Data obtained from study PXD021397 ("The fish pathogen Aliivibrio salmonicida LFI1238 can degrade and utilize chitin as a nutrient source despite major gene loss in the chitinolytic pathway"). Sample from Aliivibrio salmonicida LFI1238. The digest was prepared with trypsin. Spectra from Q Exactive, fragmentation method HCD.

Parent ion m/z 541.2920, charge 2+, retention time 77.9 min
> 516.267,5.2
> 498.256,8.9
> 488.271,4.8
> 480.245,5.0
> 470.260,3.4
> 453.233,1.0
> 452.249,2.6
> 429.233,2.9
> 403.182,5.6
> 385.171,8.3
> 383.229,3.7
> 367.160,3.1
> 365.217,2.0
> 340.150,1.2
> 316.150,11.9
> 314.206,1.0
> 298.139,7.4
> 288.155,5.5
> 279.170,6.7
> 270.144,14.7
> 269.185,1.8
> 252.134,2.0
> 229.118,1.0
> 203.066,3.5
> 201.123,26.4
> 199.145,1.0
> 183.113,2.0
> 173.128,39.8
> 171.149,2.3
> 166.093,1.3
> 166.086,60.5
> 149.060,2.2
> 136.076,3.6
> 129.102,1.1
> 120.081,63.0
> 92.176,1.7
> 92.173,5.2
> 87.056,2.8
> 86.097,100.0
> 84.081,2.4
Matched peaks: 166.086 = y_1 +F, 279.170 = y_2 +L, 453.233 = y_4 +SS, 201.123 = b_2 +SL, 316.150 = b_3 +D, 403.182 = b_4 +S, 516.267 = b_5 +I, 183.113 = b_2-H2O, 298.139 = b_3-H2O, 385.171 = b_4-H2O, 498.256 = b_5-H2O, 173.128 = a_2, 288.155 = a_3, 488.271 = a_5, 203.066 = int. DS, 229.118 = int. LD, 314.206 = int. SII, 429.233 = int. LDSI, 86.097 = L/I immonium, 120.081 = F immonium
Putative peptide: SLDSIISSLF (99%)
Chemical formula: C49H80N10O17; Precursor error: -0.8 ppm; Cleavages seen: 7 of 9; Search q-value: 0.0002; Protein: histidine kinase (VSAL_II0381, B6ER05); Residues: 726-735; Precursor neutral mass: 1080.569 Da